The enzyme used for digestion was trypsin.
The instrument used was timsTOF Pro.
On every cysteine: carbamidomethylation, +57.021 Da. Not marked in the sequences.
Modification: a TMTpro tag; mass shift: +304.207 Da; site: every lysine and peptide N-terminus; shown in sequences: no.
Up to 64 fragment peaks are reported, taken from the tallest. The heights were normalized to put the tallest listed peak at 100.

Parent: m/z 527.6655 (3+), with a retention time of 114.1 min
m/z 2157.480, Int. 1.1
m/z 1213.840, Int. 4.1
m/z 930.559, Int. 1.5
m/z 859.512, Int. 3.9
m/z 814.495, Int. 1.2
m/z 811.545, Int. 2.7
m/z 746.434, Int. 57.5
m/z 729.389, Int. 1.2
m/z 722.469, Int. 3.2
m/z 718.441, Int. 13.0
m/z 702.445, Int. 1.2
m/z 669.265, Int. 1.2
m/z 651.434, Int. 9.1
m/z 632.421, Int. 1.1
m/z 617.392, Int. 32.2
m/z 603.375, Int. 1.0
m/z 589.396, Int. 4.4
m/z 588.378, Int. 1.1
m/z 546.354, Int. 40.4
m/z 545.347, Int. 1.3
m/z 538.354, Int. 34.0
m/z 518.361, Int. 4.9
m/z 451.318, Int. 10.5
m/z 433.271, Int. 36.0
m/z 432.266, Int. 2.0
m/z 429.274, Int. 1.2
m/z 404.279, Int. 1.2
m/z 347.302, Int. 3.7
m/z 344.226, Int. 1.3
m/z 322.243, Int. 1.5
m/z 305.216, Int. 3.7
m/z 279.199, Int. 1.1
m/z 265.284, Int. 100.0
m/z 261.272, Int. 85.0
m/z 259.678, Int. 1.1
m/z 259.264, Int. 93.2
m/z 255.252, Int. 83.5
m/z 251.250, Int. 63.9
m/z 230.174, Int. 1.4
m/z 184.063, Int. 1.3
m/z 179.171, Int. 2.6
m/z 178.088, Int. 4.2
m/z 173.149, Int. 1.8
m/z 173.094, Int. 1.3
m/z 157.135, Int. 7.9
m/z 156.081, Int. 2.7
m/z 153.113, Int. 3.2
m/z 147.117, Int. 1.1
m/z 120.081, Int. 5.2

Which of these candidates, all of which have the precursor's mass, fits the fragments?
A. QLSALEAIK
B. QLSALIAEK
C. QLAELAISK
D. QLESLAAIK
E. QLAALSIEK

The answer is C. Ion matches (b and y): 3 for A, 3 for B, 10 for C, 3 for D and 4 for E.

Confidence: 0.99
Interpreted peaks: 451.318 y1, 538.354 y2, 651.434 y3, 722.469 y4, 433.271 b1, 546.354 b2, 617.392 b3, 746.434 b4, 859.512 b5, 930.559 b6, 518.361 a2, 589.396 a3, 718.441 a4, 305.216 intact tag